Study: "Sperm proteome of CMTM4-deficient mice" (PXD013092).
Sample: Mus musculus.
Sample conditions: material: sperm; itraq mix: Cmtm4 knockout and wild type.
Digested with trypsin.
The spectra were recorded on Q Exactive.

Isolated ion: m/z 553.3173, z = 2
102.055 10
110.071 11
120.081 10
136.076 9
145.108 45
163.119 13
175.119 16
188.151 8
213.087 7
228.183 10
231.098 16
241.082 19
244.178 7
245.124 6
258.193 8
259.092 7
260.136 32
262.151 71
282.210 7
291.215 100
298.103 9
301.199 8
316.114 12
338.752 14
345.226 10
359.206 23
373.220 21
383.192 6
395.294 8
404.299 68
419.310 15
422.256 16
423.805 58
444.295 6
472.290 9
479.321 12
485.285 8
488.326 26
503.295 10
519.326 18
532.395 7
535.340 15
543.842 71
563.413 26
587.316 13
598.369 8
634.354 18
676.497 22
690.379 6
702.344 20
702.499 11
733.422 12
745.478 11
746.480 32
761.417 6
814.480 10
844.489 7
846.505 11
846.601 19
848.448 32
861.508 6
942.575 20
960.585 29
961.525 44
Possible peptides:
  (itraq4)-ISASLLDSR, 95%
Modified residues: an iTRAQ 4-plex tag on the N-terminus
Formula: C44[13C]3H84N13[15N]O16
Precursor mass error: -5.4 ppm
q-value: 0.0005
Observed mass: 1104.620 Da
Fragment matches:
ion	m/z
cleaved tag	145.108
y1+	175.119
y2-NH3+	245.124
b1+	258.193
y2+	262.151
b2+	345.226
b4-H2O+	485.285
b4+	503.295
b5-H2O+	598.369
y6+	690.379
y7+	761.417
b7+	844.489
y8+	848.448
Another precursor seems to contribute: (itraq4)-DLVDDLK(itraq4), 2+, precursor 553.32. Ions: y1+ 291.215, b2+ 373.220, y2+ 404.299, b3+ 472.290, y3+ 519.326, b4+ 587.316, y4+ 634.354, b5+ 702.344, y5+ 733.422, y6+ 846.505